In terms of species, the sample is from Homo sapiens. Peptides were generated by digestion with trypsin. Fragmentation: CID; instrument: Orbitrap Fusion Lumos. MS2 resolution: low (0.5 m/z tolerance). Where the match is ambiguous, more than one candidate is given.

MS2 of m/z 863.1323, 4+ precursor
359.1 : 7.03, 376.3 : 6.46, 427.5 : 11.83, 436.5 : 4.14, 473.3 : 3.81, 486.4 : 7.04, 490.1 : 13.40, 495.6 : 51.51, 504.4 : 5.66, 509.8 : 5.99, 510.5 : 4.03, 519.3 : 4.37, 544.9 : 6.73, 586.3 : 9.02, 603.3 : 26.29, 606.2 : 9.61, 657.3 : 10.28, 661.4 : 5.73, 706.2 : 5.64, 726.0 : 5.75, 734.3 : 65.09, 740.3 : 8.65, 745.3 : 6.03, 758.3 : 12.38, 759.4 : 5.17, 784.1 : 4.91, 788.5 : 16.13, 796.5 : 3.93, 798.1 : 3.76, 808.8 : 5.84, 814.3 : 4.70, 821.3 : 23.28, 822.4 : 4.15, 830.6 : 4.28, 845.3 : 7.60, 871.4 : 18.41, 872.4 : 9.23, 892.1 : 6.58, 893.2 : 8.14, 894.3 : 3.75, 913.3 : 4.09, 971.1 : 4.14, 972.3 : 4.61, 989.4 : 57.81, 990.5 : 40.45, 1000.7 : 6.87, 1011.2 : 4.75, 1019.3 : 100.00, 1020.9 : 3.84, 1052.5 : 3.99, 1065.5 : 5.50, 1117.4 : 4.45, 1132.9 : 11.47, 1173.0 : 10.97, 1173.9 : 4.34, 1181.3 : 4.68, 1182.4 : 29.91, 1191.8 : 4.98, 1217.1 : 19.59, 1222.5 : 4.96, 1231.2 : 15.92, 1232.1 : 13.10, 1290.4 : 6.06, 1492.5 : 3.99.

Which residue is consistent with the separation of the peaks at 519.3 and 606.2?
That is a gap of 86.9, so it matches serine (S) (residue mass 87.0).

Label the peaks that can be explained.
519.3  y4
606.2  y5
734.3  y6
821.3  y7
989.4  y9
495.6  y9 2+
544.9  y10 2+
359.1  b1
473.3  b2
586.3  b3
657.3  b4
758.3  b5
871.4  b6
1052.5  b16 2+
1231.2  b19 2+
972.3  y9-NH3
740.3  b5-H2O
1132.9  b18-H3PO4 2+
1182.4  b19-H3PO4 2+
1173.0  b18-H2O 2+ or b18-NH3 2+
759.4  b5 isotope
822.4  y7 isotope
872.4  b6 isotope
990.5  y9 isotope

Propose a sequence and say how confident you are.
(+229.16)-ENLATLFGDMEDLT(+79.97)DEEEVPASQSTENR, very strong

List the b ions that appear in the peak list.
b1, b2, b3, b4, b5, b6, b16 and b19.